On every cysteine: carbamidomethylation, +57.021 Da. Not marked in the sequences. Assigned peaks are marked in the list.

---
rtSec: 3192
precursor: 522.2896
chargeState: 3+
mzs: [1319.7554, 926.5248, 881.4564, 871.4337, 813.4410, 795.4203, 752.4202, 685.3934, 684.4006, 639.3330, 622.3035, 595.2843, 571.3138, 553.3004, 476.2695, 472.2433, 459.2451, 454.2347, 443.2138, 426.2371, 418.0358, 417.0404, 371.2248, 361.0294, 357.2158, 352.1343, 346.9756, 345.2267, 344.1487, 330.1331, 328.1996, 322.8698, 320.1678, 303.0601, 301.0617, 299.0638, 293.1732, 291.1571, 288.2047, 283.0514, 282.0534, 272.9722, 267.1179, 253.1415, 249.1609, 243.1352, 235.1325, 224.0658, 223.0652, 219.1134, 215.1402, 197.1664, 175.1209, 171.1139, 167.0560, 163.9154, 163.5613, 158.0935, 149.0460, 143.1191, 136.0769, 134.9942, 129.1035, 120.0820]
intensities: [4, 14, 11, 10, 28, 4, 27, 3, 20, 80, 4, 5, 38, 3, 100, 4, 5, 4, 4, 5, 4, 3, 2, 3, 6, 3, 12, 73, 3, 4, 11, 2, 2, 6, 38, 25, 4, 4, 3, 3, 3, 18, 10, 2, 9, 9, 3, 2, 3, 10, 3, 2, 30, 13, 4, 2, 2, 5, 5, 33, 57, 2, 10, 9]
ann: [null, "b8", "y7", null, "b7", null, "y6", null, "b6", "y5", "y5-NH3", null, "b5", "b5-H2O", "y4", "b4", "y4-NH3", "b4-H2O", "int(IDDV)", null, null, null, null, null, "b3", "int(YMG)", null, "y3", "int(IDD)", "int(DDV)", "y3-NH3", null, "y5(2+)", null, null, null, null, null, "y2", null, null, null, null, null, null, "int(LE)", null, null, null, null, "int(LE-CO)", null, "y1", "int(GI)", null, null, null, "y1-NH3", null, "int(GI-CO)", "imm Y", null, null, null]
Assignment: KIDDVLELYMGIR [near certain]
Modified residues: none
Elemental formula: C70H117N17O21S
Calculated monoisotopic mass: 1563.8331 Da
Mass error: +8.9 ppm
Matched intensity: 72%
Cleavages seen: 10 of 12
Observed mass: 1563.847 Da
Order not fixed by the main ion series: K1-D3

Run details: The sample under study is from Homo sapiens. Fragmented by HCD.